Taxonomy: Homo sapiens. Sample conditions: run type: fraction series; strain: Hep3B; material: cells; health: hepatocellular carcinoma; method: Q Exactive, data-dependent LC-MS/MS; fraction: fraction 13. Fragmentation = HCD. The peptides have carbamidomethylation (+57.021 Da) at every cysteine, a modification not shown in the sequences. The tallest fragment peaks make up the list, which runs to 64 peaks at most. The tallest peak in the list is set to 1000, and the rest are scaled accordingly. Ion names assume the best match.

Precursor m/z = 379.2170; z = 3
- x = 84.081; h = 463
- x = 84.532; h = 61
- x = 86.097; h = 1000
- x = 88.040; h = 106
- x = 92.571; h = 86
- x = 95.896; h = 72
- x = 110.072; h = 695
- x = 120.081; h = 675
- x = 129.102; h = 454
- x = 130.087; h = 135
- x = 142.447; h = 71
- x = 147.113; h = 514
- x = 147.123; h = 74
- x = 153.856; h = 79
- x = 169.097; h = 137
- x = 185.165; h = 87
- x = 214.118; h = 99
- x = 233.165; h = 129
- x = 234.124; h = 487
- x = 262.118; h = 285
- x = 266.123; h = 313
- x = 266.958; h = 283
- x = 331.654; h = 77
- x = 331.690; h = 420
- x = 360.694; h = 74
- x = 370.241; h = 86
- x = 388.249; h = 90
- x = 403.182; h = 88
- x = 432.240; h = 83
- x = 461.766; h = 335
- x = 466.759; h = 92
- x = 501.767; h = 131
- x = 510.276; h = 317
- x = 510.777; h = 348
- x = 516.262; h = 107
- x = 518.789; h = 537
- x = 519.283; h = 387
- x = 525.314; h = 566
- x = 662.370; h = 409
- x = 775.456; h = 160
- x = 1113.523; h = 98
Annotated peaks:
* 84.081 = imm K-NH3
* 86.097 = imm L/I
* 110.072 = imm H
* 120.081 = imm F
* 129.102 = y1-H2O+
* 130.087 = y1-NH3+
* 147.113 = y1+
* 214.118 = b2+
* 234.124 = int. NF-CO
* 262.118 = int. NF
* 266.123 = int. HQ
* 331.690 = y5++
* 388.249 = y3+
* 403.182 = int. HHQ
* 461.766 = y7++
* 510.276 = y8-NH3++
* 510.777 = y8-NH3++ isotope
* 518.789 = y8++
* 525.314 = y4+
* 662.370 = y5+
* 775.456 = y6+
ID: VNFLHHQLK
Reliability: firm, 99%
Chemical formula: C53H82N16O12
Monoisotopic mass: 1134.6298 Da
Precursor error: -0.6 ppm
Matched intensity: 78%
Bond coverage: 7 of 8
Protein's organism: Homo sapiens